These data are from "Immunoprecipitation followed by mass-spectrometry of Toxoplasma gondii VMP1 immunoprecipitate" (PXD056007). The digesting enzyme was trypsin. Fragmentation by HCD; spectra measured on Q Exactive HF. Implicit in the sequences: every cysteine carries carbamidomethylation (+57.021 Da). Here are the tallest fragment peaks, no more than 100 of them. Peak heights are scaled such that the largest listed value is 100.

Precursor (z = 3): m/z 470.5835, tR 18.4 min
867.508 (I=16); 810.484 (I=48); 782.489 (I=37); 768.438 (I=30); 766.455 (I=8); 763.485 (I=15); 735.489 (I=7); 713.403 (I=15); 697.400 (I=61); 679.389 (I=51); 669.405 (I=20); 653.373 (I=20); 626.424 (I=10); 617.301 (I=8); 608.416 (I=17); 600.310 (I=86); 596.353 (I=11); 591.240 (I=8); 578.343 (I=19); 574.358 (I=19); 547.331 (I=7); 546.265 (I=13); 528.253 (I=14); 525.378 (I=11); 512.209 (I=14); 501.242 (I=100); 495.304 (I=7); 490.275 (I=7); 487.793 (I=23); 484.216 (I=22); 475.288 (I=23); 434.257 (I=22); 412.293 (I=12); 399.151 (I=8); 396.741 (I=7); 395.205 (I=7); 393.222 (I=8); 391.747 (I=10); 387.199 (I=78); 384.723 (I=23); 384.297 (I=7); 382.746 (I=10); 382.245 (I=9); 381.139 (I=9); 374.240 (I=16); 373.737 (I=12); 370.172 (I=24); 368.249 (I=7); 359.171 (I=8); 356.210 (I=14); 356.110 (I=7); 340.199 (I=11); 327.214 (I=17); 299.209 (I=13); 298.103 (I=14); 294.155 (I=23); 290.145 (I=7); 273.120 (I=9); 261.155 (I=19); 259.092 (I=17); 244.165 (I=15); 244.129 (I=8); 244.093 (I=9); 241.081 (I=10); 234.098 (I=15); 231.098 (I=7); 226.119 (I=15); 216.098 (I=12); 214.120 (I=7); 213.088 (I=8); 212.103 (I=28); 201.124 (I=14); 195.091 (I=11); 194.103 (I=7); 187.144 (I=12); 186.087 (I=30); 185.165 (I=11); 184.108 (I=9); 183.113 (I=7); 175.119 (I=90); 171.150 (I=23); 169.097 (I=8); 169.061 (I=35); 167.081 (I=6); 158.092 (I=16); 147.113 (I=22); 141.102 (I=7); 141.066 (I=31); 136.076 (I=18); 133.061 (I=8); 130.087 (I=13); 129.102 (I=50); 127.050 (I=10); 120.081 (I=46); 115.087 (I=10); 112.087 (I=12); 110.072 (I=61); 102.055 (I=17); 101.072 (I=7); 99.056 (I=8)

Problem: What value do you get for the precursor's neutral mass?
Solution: 1408.729 Da [(m/z − 1.00728) × 3].

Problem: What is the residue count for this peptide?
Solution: Length: 13 residues.

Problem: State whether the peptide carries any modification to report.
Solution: No, there is none to report.

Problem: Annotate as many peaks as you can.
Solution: 147.113: y1 +K | 261.155: y2 +N | 374.240: y3 +L | 475.288: y4 +T | 574.358: y5 +V | 356.210: y6 2+ +H | 768.438: y7 +G | 384.723: y7 2+ | 867.508: y8 +V | 434.257: y8 2+ | 186.087: b2 +AN | 129.102: y1-H2O | 130.087: y1-NH3 | 244.129: y2-NH3 | 169.061: b2-NH3 | 298.103: b3-NH3 | 158.092: a2 | 102.055: imm(E) | 110.072: imm(H)

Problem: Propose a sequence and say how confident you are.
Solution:
1. ANEEVVGHVTLNK, 0.99

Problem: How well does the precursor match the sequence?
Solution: The error is -1.7 ppm relative to the theoretical m/z of 470.5843.

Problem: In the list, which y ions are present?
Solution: y1, y2, y3, y4, y5, y6, y7 and y8.

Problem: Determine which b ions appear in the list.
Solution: b2.

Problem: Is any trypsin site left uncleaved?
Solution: There are none.